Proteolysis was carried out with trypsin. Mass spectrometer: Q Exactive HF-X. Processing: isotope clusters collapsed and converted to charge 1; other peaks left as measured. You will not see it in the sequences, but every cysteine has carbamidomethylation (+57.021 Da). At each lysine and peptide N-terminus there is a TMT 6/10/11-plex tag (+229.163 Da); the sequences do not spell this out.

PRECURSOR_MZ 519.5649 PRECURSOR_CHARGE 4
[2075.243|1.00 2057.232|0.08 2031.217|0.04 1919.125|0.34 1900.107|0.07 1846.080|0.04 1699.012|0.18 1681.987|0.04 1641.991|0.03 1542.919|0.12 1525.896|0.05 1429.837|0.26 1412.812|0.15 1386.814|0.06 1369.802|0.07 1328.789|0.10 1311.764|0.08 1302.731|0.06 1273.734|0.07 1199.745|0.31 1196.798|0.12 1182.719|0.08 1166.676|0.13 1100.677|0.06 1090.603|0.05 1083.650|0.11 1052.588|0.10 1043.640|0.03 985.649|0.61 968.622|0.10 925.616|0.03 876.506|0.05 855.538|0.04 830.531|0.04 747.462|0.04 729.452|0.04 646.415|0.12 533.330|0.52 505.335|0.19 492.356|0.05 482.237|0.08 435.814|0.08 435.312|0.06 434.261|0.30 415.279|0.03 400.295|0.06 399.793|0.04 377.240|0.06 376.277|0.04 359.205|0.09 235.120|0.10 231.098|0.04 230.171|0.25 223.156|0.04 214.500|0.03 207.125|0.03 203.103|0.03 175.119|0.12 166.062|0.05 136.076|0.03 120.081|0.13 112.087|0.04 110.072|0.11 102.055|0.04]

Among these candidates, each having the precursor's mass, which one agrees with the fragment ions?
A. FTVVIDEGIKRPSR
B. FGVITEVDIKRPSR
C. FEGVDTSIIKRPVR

Answer: B
Looking at matched b and y ions, we get 7 for A, 17 for B and 3 for C.

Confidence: almost certain, 99%
Annotation: 102.055 immonium E, 112.087 immonium R-NH3, 120.081 immonium F, 175.119 y1, 203.103 TE-CO internal, 230.171 intact tag, 231.098 TE internal, 359.205 y3, 377.240 b1, 434.261 b2, 505.335 a3, 533.330 b3, 646.415 b4, 729.452 b5-H2O, 747.462 b5, 855.538 y5-NH3, 876.506 b6, 968.622 y6-NH3, 985.649 y6, 1083.650 y7-NH3, 1090.603 b8, 1100.677 y7, 1182.719 y8-NH3, 1199.745 y8, 1311.764 y9-NH3, 1328.789 y9, 1412.812 y10-NH3, 1429.837 y10, 1525.896 y11-NH3, 1542.919 y11, 1641.991 y12, 1681.987 y13-NH3, 1699.012 y13, 2075.243 precursor